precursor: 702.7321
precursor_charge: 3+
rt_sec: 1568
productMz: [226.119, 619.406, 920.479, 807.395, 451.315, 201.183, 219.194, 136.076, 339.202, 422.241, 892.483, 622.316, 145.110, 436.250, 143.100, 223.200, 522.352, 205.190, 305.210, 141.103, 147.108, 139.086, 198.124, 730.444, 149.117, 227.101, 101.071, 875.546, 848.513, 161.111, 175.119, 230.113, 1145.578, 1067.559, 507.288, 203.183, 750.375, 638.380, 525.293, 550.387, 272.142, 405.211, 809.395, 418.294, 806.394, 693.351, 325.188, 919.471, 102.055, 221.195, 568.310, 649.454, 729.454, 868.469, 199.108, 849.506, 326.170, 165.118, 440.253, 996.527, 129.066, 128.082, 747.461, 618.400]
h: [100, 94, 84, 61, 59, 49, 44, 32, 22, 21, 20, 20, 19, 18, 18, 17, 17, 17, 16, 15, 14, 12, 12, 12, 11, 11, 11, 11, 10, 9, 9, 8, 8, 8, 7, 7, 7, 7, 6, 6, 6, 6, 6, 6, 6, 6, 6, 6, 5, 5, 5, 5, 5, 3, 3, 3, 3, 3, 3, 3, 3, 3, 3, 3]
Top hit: (+304.21)-MADAGGLPQLTQPAK(+304.21)
Confidence: confident, 99%
Modifications: an iTRAQ 8-plex tag on the N-terminus and an iTRAQ 8-plex tag on K15; Molecular formula: C78[13C]14H156N24[15N]2O27S; Error: -0.9 ppm; Protein: Protein NDRG2 (A0A3Q1EL78); Neutral mass: 2105.174 Da
Peak labels: imm. Q at 101.071, whole tag at 305.210, int GGLP at 325.188, int LPQ at 339.202, b1 at 436.250, y1 at 451.315, b2 at 507.288, y2 at 522.352, int PQLTQ at 568.310, y3 at 619.406, b3 at 622.316, b4 at 693.351, y4-H2O at 729.454, y4-NH3 at 730.444, y4 at 747.461, b5 at 750.375, b6 at 807.395, y5 at 848.513, a7 at 892.483, b7 at 920.479, b9 at 1145.578
Likely also present: (+304.21)-GYLTEQAYPEVVK(+304.21), charge 3, m/z 702.40; its peaks: b2 at 525.293, y2 at 550.387, b3 at 638.380, y3 at 649.454, b5 at 868.469, y5 at 875.546, b6 at 996.527, b7 at 1067.559

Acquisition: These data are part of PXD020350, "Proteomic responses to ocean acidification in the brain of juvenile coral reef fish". Species sampled: Acanthochromis polyacanthus. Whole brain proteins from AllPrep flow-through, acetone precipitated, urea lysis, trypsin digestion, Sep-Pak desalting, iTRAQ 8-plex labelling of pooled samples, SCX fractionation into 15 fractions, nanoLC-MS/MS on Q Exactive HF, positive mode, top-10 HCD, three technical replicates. Enzyme: trypsin. Instrument used: Q Exactive HF.